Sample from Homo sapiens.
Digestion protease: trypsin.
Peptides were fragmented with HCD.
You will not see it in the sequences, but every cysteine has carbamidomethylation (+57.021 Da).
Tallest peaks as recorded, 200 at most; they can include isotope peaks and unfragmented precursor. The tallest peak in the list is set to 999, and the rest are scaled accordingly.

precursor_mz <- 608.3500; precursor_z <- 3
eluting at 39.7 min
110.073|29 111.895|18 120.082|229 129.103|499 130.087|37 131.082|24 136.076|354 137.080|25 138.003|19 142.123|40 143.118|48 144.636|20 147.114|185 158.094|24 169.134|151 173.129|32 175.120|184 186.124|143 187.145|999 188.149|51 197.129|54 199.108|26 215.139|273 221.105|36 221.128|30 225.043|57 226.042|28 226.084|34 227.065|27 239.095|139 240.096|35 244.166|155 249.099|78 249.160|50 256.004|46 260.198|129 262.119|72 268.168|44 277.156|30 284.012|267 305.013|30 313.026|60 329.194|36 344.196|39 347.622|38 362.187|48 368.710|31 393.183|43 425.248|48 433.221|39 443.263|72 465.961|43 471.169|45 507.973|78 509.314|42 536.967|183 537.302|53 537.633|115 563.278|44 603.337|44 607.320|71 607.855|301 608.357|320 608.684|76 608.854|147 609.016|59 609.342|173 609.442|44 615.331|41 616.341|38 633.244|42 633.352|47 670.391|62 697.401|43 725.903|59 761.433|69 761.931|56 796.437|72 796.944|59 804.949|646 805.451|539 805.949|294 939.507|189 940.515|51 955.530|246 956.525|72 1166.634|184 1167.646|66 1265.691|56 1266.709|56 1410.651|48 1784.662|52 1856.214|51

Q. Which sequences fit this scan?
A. TISAGKVNLGAFRTYPK [0.99]

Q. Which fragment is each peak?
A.
imm F	120.08
y1-18	129.10
y1-17	130.09
imm Y	136.08
imm Y 13C	137.08
y1	147.11
int. GK	186.12
a2	187.15
a2 13C	188.15
b2-18	197.13
b2	215.14
y2	244.17
int. SAGK	344.20
y15^3	536.97
y15^3 13C	537.30
y11^2	633.35
y12^2	697.40
y14^2	761.43
y14^2 13C	761.93
y15-17^2	796.44
y15-17^2 13C	796.94
y15^2	804.95
y15^2 13C	805.45
y15^2 13C2	805.95
y8	939.51
y8 13C	940.52
y10	1166.63
y10 13C	1167.65
y11	1265.69